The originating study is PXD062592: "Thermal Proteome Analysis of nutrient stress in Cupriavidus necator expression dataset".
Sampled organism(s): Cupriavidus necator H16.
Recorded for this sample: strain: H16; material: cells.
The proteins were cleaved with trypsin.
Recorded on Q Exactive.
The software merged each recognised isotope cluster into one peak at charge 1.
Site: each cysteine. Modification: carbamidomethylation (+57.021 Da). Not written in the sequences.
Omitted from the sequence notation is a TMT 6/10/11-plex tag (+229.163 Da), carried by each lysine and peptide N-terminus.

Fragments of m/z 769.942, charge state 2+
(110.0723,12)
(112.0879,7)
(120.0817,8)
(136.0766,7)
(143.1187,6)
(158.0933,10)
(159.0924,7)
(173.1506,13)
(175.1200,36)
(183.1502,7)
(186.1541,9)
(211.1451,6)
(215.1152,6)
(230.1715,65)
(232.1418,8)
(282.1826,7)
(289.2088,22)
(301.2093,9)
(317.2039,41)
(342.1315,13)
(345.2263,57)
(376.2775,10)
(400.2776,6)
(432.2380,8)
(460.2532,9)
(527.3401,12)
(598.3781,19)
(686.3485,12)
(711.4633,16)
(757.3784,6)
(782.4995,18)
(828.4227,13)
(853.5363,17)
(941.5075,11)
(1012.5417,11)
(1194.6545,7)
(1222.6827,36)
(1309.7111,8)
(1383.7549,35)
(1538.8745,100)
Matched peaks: 175.1200 y1 +R, 232.1418 y2 +G, 345.2263 y3 +I, 460.2532 y4 +D, 686.3485 y6 +PE, 828.4227 y8 +AA, 941.5075 y9 +L, 1012.5417 y10 +A, 1222.6827 y12 +PL, 317.2039 b1 +S, 527.3401 b3 +PL, 598.3781 b4 +A, 711.4633 b5 +L, 782.4995 b6 +A, 853.5363 b7 +A, 1194.6545 b10 +PED, 158.0933 y1-17, 215.1152 y2-17, 289.2088 a1, 1538.8745 prec, 183.1502 PL-28 internal, 211.1451 PL internal, 282.1826 PLA internal, 342.1315 PED internal, 112.0879 R-17 immonium, 230.1715 intact tag
Match: SPLALAAPEDIGR 0.99
PTMs: only the fixed ones | Elemental formula: C65[13C]4H116N17[15N]O21 | Monoisotopic mass: 1537.8667 Da | Bond coverage: 10 of 12 | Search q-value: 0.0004 | Organism: Cupriavidus necator | Residues whose order the peaks leave open: P2-L3, P8-E9